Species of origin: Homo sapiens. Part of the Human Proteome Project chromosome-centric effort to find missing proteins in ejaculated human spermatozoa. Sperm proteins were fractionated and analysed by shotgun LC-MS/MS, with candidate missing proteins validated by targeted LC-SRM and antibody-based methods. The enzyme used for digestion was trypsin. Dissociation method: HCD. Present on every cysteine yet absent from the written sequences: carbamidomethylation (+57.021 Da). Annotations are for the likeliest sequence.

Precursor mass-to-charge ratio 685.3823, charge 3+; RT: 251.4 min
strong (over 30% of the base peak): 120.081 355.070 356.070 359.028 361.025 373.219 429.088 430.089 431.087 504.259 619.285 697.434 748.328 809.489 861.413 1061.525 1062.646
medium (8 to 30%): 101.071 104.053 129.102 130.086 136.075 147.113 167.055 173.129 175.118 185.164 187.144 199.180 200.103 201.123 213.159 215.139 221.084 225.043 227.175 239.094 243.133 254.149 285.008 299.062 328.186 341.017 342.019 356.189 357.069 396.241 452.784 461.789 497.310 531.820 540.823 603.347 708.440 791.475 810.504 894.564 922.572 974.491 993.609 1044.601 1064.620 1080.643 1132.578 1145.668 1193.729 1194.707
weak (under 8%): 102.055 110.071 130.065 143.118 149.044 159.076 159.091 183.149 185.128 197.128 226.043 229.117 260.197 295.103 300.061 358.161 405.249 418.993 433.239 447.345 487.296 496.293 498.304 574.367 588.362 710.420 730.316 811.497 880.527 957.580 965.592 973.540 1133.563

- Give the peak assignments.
  175.118 = y1; 373.219 = y3; 504.259 = y4; 619.285 = y5; 748.328 = y6; 861.413 = y7; 974.491 = y8; 1061.525 = y9; 1132.578 = y10; 213.159 = b2; 498.304 = b4; 708.440 = b6; 809.489 = b7; 405.249 = b7(2+); 922.572 = b8; 461.789 = b8(2+); 993.609 = b9; 497.310 = b9(2+); 1080.643 = b10; 540.823 = b10(2+); 1193.729 = b11; 356.189 = y3-17; 730.316 = y6-18; 791.475 = b7-18; 396.241 = b7-18(2+); 452.784 = b8-18(2+); 531.820 = b10-18(2+); 588.362 = b11-18(2+); 185.164 = a2; 159.076 = int. AS; 173.129 = int. SL-28; 185.128 = int. LA; 187.144 = int. LT-28; 197.128 = int. LT-18; 199.180 = int. LL-28; 201.123 = int. SL; 215.139 = int. LT; 227.175 = int. LL; 243.133 = int. LE; 358.161 = int. LED; 102.055 = immonium E; 104.053 = immonium M

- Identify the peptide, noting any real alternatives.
  1. VIREPLTLASLLEDMPTR, probability 99%

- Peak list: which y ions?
  y1, y3, y4, y5, y6, y7, y8, y9 and y10.

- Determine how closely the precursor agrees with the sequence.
  The calculated m/z is 685.3820, so the error is +0.4 ppm.

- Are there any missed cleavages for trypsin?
  1, C-terminal to R3.

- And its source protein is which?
  Testis-specific gene 13 protein (TSGA13, Q96PP4), residues 233 to 250.